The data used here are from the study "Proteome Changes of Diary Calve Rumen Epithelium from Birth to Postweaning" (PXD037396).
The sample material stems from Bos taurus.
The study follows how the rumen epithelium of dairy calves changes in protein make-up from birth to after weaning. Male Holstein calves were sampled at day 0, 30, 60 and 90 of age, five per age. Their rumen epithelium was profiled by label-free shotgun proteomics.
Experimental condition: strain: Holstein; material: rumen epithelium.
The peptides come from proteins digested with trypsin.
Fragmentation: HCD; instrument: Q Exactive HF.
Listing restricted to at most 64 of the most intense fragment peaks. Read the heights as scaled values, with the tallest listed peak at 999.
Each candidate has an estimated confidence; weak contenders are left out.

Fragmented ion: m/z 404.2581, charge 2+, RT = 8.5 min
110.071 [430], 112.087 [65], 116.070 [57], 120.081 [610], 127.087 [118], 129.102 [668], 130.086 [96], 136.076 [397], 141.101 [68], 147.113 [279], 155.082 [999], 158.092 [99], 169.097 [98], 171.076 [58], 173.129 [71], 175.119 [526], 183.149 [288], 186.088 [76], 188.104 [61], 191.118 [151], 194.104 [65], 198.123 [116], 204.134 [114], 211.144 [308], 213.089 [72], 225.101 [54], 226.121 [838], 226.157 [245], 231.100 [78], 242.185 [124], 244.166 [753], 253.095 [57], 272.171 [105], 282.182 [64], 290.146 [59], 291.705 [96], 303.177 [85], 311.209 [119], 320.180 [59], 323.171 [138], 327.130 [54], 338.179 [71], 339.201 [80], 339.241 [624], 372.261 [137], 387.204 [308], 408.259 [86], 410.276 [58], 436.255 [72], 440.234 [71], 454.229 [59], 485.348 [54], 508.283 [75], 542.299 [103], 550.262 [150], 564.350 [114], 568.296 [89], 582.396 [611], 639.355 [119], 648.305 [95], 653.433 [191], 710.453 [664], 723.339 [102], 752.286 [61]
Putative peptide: PGAPLKPK
Probability: 0.90
Close rivals: LPQKPPK - 0.05
Different peptides fit this precursor.
PTMs: none; Chemical formula: C38H66N10O9; Monoisotopic mass: 806.5014 Da; Share of listed intensity explained: 62%; Bonds covered: 7 of 7
Ions assigned, taking the likeliest candidate:
  127.09 a2
  129.10 y1-H2O
  130.09 y1-NH3
  141.10 AP-CO internal
  147.11 y1
  155.08 b2
  169.10 AP internal
  183.15 PL-CO internal
  198.12 a3
  211.14 PL internal
  226.12 b3
  226.16 y2-H2O
  242.19 LK internal
  244.17 y2
  282.18 APL internal
  291.71 y5^2
  323.17 b4
  339.20 GAPL internal
  339.24 PLK internal
  372.26 y3
  408.26 a5
  410.28 APLK internal
  436.26 b5
  485.35 y4
  564.35 b6
  582.40 y5
  653.43 y6
  710.45 y7